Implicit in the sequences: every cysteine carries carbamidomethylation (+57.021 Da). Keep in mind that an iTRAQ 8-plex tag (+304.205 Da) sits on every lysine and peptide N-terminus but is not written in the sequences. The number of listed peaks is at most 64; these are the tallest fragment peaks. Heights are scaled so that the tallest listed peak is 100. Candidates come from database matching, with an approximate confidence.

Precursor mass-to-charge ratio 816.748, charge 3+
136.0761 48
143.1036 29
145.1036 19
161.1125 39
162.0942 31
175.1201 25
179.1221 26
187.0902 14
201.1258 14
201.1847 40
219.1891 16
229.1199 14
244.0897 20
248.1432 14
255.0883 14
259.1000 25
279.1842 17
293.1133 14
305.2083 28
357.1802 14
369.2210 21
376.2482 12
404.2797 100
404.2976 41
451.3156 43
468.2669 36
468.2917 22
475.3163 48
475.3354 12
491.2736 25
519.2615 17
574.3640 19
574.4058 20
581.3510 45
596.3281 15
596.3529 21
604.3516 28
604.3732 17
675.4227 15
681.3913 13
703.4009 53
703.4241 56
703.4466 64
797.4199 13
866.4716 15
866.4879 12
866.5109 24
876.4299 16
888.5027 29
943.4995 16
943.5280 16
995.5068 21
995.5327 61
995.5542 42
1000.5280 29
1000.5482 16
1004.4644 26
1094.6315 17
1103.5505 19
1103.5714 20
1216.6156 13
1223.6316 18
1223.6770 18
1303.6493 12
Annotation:
| m/z | ion |
|---|---|
| 404.28 | b1+ |
| 703.42 | b4+ |
| 475.32 | b2+ |
| 888.50 | b6+ |
| 305.21 | whole tag |
| 1004.46 | y8+ |
| 175.12 | y1+ |
| 574.41 | b3+ |
| 1103.55 | y9+ |
| 519.26 | y4+ |
| 876.43 | y7+ |
| 675.42 | a4+ |
| 357.18 | int(QDI) |
| 1216.62 | y10+ |
| 1303.65 | y11+ |
Best candidate: VAVEGQQESIVQDIENMVR
Chance of being right: 99%
Lower-ranked matches: -
Mods: only the fixed ones
Formula: C96[13C]7H174N29[15N]O36S
Calculated mass: 2447.2633 Da
Bonds covered: 12 of 18
Residues whose order the peaks leave open: G5-Q6, Q7-E8, D13-E15, N16-V18
Probable co-eluting peptide: ADLVYEVELIGFDETK (3+, m/z 817.09): y1+ 451.32, b2+ 491.27, b3+ 604.35, b5+ 866.49, y5+ 943.50, b6+ 995.53, y6+ 1000.53, b8+ 1223.63

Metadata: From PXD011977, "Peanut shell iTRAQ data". The specimen is from Arachis hypogaea. Sample details: run type: fraction series; material: shell; extract: high-pH reversed-phase peptide fraction; itraq channels: mixed treatment conditions. Protein digestion was performed with trypsin. Acquisition was done on TripleTOF 5600.